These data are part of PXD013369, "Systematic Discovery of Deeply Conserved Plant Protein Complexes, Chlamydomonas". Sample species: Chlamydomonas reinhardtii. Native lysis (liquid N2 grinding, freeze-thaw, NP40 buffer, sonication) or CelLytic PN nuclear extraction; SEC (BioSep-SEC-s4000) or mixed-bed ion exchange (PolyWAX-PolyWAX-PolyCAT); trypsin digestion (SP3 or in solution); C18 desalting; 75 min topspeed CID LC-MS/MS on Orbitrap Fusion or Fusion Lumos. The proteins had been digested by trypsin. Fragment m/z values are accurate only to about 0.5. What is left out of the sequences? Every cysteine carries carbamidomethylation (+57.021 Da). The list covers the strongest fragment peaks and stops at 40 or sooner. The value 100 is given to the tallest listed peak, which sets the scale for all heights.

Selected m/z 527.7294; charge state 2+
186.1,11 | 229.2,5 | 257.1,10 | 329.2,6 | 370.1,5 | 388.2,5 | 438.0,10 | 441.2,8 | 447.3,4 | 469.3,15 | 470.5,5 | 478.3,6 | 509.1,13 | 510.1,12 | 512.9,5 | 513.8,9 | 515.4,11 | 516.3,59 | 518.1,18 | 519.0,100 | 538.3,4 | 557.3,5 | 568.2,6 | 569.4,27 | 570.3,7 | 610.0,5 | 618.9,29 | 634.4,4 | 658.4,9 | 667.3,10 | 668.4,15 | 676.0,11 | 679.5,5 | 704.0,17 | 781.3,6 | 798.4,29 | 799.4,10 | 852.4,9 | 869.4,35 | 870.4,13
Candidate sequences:
1. NAAMEFEDK (near certain)
Calculated monoisotopic mass: 1053.4437 Da | Mass error: +0.5 ppm | Share of listed intensity explained: 44% | Bonds covered: 4 of 8 | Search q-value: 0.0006 | Organism: Chlamydomonas reinhardtii
Fragment assignments: 538.3 = y4, 667.3 = y5, 798.4 = y6, 869.4 = y7, 186.1 = b2, 257.1 = b3, 388.2 = b4, 781.3 = y6-NH3, 852.4 = y7-NH3, 370.1 = b4-H2O, 229.2 = a3, 519.0 = prec-H2O++, 799.4 = y6 13C, 870.4 = y7 13C